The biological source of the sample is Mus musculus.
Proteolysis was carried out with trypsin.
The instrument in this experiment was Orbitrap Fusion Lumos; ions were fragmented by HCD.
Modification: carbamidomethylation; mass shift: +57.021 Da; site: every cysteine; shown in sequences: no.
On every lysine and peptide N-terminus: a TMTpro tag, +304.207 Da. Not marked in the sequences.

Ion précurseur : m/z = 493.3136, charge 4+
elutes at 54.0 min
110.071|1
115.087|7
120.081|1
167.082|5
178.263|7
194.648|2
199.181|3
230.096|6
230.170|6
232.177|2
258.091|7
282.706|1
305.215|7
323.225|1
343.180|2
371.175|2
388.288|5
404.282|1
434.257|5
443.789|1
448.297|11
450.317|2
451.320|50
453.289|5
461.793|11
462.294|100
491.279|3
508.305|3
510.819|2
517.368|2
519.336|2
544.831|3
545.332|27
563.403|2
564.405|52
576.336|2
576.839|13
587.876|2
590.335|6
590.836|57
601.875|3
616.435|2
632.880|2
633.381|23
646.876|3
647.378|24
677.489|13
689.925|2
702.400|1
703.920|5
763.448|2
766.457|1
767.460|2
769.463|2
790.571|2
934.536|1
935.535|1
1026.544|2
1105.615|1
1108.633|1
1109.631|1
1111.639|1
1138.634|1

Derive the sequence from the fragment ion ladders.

In neutral form, the 4+ precursor at m/z 493.3136 has a mass of 1969.225 Da.

Series: y; read from: C-terminus; start: water plus a proton (19.018):
y1 451.320: +432.302 = K(+304.21)
y2 564.405: +113.085 = L/I
y3 677.489: +113.084 = L/I
y4 790.571: +113.082 = L/I
Last y ion to whole peptide (MH+): 1179.66 = a stretch that the mass alone does not identify

b ladder as read from the N-terminus, with a proton (1.007) as the base:
b1 434.257: +433.250 = E with the terminal +304.21
b2 491.279: +57.022 = G

Joining the ladders at b 491.279 and y 790.571: 689.39 = a stretch that the mass alone does not identify

Sequence with mass gaps: EG[689.39 Da]LLLK. I and L are not distinguished.

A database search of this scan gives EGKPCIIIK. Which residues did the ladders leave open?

689.39: K[TMTpro]PC[Carbamidomethyl], 689.386 by calculation
The peptide's calculated mass is 1969.222 Da.

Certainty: 99%
Peak identities:
b3++	462.294
b5++	590.836
y2+	564.405
y1+	451.320
b6++	647.378
y3+	677.489
intact tag	305.215
internal-PC	258.091
internal-PC-CO	230.096
b7++	703.920
b3-H2O++	453.289
b1+	434.257
b2+	491.279
internal-PCI	371.175
b4++	510.819
y4+	790.571
y2++	282.706